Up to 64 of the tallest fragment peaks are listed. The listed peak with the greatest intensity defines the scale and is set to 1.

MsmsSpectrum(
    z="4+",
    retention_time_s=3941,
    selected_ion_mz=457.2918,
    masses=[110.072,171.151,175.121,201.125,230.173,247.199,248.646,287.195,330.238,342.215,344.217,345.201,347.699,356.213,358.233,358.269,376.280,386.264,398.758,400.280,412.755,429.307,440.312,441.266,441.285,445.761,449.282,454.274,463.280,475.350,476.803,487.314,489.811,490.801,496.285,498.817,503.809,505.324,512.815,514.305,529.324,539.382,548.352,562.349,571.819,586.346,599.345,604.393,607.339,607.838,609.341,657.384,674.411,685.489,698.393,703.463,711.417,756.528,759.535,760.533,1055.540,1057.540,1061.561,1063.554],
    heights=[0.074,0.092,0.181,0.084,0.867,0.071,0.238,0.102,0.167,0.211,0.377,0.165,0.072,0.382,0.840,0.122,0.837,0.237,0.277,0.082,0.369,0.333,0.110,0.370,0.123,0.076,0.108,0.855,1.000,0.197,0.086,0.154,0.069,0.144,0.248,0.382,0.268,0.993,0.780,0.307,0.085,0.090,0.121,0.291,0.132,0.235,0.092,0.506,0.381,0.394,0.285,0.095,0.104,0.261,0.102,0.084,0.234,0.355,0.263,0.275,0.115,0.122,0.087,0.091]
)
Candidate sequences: {"[+229.1629]-RTSHITVVVVEK[+229.1629]": "confident"}
Modifications: a TMT 6/10/11-plex tag on the N-terminus and a TMT 6/10/11-plex tag on K12; Molecular formula: C76[13C]8H146N20[15N]2O22; Theoretical neutral mass: 1825.1191 Da; Mass error: +10.4 ppm; Intensity explained: 48%; Bonds covered: 8 of 11; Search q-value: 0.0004
Peak assignments:
* 110.072 = H immonium
* 201.125 = internal-TV
* 230.173 = cleaved tag
* 342.215 = b7^3+
* 347.699 = b4-NH3^2+
* 356.213 = b4^2+
* 358.269 = y1-H2O
* 376.280 = y1
* 412.755 = b5^2+
* 441.285 = b10^3+
* 454.274 = b6-H2O^2+
* 463.280 = b6^2+
* 487.314 = y2-H2O
* 503.809 = b7-H2O^2+
* 505.324 = y2
* 512.815 = b7^2+
* 562.349 = b8^2+
* 604.393 = y3
* 703.463 = y4
* 711.417 = b4

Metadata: Sampled organism(s): Desulfitobacterium hafniense DCB-2. Experimental condition: strain: DCB-2; material: cells; extract: OFF-Gel peptide fraction; fraction: 12. The digest was prepared with trypsin. Fragmentation by HCD; spectra measured on Orbitrap Fusion Lumos.